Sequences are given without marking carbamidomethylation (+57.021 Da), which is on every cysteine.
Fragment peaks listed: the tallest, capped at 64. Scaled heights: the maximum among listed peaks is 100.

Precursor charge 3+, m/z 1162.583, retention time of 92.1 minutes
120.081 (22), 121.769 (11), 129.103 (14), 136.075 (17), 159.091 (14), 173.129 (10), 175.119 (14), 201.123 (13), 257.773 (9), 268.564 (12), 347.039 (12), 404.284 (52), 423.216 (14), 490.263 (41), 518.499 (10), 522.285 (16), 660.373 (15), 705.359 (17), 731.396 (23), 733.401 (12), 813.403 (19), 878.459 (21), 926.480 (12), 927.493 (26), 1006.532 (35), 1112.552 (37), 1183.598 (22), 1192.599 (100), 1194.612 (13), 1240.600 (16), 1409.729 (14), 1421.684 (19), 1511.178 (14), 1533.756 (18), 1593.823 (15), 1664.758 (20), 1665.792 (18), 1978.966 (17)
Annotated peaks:
120.081	Imm-F
136.075	Imm-Y
159.091	Imm-W
173.129	internal LS-CO
175.119	y1
201.123	internal LS
423.216	b3
490.263	y4
522.285	b4
660.373	y6
731.396	y7
813.403	b6
878.459	y8
926.480	b7
1006.532	y9
1112.552	b9
1183.598	b10
1192.599	y11
1240.600	b11
1664.758	y15
Match: VHWVYQLGEAGPAVLSIDEDIGEQFAAVSLDR via the M+1 peak, 75% / something else, 25%
Neutral mass: 3484.727 Da (M+1 peak)

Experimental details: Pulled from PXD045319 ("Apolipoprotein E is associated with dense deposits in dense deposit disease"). Material from Homo sapiens was analysed. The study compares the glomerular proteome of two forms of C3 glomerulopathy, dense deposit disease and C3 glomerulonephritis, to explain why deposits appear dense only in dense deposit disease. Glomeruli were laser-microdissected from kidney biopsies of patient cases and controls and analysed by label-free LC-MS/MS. The protein sample was treated with trypsin for digestion.